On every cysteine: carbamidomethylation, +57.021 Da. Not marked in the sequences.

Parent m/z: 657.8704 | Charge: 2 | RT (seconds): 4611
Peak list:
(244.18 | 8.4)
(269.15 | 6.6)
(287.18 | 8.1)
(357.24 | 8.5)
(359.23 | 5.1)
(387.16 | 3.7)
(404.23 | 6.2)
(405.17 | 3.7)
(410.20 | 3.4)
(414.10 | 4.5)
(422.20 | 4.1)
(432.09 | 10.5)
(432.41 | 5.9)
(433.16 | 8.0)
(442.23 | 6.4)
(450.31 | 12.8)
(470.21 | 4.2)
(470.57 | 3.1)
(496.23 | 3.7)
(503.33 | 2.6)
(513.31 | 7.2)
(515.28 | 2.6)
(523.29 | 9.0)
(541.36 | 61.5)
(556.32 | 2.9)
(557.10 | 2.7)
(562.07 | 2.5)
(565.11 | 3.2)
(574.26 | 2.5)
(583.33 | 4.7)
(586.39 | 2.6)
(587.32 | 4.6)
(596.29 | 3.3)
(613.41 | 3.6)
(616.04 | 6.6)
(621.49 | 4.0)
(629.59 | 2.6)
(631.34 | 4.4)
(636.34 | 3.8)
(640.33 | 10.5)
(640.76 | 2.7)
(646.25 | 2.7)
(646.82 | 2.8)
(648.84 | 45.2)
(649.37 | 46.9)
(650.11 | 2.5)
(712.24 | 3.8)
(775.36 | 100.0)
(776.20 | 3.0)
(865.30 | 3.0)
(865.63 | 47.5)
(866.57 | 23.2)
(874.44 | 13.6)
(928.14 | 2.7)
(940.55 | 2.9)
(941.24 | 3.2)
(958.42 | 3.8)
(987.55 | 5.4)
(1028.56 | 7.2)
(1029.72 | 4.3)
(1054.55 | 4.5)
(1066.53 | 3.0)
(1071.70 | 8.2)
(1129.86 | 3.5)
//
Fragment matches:
244.18 → y2
269.15 → b3-H2O
287.18 → b3
357.24 → y3
422.20 → a4
432.09 → b4-H2O
450.31 → b4
470.57 → y4
583.33 → y5
649.37 → precursor-H2O++
865.63 → y8
866.57 → y8 isotope
940.55 → b9-H2O
958.42 → b9
1028.56 → y9
1029.72 → y9 isotope
1054.55 → b10-NH3
1071.70 → b10
Peptide call: ANTYPNAIILPK (confident, 99%)
Matched intensity: 35%; Organism: Prymnesium parvum; Neutral mass: 1313.726 Da; Order not shown by the fragments: A1-T3, P5-A7, P11-K12

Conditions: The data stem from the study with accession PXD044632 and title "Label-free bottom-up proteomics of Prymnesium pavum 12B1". The sample was sourced from Prymnesium parvum. Sample conditions: strain: 12B1; material: lyophilized cell pellet; extract: tryptic peptides (urea/SDS lysate). Enzyme used for proteolysis: trypsin. Spectra from Orbitrap Fusion, fragmentation method CID. Low-resolution MS/MS; allow 0.5 m/z on fragment masses.